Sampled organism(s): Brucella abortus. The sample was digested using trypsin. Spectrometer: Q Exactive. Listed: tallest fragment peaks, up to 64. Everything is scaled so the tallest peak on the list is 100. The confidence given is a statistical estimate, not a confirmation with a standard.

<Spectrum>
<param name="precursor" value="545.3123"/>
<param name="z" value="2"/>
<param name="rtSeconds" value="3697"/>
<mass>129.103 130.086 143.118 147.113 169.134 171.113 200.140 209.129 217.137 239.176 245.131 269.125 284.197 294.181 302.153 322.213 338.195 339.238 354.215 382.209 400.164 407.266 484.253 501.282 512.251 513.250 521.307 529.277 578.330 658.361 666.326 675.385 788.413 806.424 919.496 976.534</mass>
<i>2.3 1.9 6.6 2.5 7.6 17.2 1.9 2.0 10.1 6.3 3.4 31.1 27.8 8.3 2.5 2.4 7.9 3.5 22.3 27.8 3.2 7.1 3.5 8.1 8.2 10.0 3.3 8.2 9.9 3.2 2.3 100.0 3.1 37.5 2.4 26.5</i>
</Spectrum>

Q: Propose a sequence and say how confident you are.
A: IGIMPGNIFK - high

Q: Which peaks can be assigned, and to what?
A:
* 675.385 = y6+
* 806.424 = y7+
* 269.125 = int. PGN
* 284.197 = b3+
* 382.209 = int. PGNI
* 976.534 = y9+
* 171.113 = b2+
* 217.137 = int. IM-CO
* 578.330 = y5+
* 294.181 = y2+
* 529.277 = int. PGNIF
* 338.195 = y6++
* 407.266 = y3+
* 143.118 = a2+
* 245.131 = int. IM
* 521.307 = y4+
* 400.164 = int. MPGN
* 658.361 = y6-NH3+
* 147.113 = y1+
* 302.153 = int. GIM
* 919.496 = y8+
* 666.326 = b7-NH3+
* 129.103 = y1-H2O+
* 130.086 = y1-NH3+

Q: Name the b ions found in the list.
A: b2 and b3.

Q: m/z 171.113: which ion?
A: m/z 171.113 is labelled b2+, which refers to the first 2 residues (IG), charge 1+.

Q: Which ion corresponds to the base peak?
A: The identity of the m/z 675.385 peak is y6+: the last 6 residues (PGNIFK), charge 1+.